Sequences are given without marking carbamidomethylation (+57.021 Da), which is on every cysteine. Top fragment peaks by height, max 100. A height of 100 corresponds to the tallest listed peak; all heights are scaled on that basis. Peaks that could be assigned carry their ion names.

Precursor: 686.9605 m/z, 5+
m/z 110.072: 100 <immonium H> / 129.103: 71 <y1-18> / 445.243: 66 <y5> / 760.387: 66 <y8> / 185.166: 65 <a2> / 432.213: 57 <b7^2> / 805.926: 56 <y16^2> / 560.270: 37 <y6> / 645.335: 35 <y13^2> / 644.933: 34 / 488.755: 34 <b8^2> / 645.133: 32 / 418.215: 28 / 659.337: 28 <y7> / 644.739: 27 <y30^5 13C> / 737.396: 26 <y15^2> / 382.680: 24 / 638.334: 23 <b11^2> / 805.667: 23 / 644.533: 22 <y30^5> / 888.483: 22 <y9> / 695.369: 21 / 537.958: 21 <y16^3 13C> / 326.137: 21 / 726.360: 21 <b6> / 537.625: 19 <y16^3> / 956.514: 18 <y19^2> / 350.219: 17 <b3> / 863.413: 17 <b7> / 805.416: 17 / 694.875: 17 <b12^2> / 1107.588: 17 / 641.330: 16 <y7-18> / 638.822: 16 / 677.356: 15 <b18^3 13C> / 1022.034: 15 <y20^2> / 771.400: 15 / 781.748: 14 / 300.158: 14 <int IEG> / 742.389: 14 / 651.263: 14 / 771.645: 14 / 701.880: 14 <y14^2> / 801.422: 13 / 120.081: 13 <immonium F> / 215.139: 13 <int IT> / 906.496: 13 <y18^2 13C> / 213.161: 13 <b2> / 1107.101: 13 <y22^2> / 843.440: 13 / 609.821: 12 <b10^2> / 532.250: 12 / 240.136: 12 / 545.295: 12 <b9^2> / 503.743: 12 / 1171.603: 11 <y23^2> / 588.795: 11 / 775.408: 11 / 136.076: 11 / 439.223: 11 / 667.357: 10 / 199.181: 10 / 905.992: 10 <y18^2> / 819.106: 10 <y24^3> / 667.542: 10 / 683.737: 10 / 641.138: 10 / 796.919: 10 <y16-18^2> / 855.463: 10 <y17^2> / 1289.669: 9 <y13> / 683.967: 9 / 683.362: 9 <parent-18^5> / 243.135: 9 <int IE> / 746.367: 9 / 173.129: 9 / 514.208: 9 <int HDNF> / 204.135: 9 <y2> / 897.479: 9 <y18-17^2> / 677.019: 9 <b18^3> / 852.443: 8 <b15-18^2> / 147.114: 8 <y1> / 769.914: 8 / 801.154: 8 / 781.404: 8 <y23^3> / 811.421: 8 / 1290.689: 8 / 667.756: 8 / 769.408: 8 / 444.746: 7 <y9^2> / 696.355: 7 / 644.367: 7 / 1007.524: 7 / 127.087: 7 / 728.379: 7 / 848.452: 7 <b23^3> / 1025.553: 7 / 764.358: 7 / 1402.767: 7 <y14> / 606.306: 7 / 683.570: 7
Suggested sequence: VIHDNFHIIEGLMTTVHAITATQKTVDGPSGK, strong, 90%
Formula: C151H244N42O47S
Calculated monoisotopic mass: 3429.7715 Da
Explained intensity: 67%
Bond coverage: 23 of 31
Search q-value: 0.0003
Measured neutral mass: 3429.766 Da
Residues whose order the peaks leave open: V1-I2, D4-F6, T20-Q23, G28-S30

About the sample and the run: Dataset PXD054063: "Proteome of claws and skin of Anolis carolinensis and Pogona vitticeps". Species in the dataset: Anolis carolinensis and Pogona vitticeps. The study tests whether genes linked to claws (hair keratin homologs and epidermal differentiation complex genes EDYM1 and EDCCs) are expressed as proteins in lizard claws. Claws or claw-bearing toes and skin of the green anole and bearded dragon were compared by shotgun proteomics. The protease here was trypsin. Fragment spectra were generated by HCD and measured on Orbitrap Exploris 480.